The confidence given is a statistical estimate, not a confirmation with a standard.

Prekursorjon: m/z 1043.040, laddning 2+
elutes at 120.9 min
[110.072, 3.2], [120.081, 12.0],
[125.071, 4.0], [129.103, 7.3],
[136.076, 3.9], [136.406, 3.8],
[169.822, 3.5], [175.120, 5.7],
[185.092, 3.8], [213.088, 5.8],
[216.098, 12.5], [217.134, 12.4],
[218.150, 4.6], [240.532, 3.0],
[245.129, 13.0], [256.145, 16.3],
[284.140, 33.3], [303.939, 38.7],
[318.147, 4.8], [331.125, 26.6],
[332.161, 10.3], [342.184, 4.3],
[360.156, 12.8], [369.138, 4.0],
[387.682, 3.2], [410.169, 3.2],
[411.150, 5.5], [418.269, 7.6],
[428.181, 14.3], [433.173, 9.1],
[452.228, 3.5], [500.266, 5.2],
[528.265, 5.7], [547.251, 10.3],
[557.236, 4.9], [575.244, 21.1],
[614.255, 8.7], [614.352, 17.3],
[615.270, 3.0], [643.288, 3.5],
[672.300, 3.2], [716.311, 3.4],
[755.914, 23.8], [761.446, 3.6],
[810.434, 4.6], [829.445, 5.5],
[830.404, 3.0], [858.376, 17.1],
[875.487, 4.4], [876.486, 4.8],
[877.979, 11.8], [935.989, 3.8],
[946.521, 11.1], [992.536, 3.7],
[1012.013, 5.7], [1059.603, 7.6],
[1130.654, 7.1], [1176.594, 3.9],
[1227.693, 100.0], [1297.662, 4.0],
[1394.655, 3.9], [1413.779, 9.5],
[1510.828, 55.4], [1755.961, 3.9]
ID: SQDPFPWPALANTLETVAK (confident, 99%)
PTMs: none | Molecular formula: C96H145N23O29 | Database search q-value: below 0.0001 | Source protein: Glutathione hydrolase 5 proenzyme (Ggt5, Q9Z2A9) | Organism: Mus musculus
Ions assigned: imm(F) 120.08 | y1-H2O 129.10 | DP-CO internal 185.09 | DP internal 213.09 | b2 216.10 | PF-CO internal 217.13 | y2 218.15 | PF internal 245.13 | PW-CO internal 256.15 | PW internal 284.14 | b3 331.13 | PFP internal 342.18 | DPF internal 360.16 | b4-H2O 410.17 | b4-NH3 411.15 | y4 418.27 | b4 428.18 | PWPA internal 452.23 | PFPW internal 528.27 | a5 547.25 | b5-H2O 557.24 | b5 575.24 | y12^2 614.35 | b6 672.30 | y14^2 755.91 | y7 761.45 | y15^2 829.45 | b7 858.38 | y8 875.49 | y8 iso1 876.49 | y16^2 877.98 | y9 946.52 | y10 1059.60 | y11 1130.65 | y12 1227.69 | y13 1413.78 | y14 1510.83

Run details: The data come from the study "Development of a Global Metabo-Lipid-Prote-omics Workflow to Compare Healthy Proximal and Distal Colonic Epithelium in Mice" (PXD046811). Biological source: Mus musculus. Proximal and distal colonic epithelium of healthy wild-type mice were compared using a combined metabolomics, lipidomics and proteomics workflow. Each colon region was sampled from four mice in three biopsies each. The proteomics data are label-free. Sample conditions: genotype: wild type; health: healthy. Digestion protease: trypsin. Mass spectrometer: Q Exactive HF-X. Fragmentation method: HCD.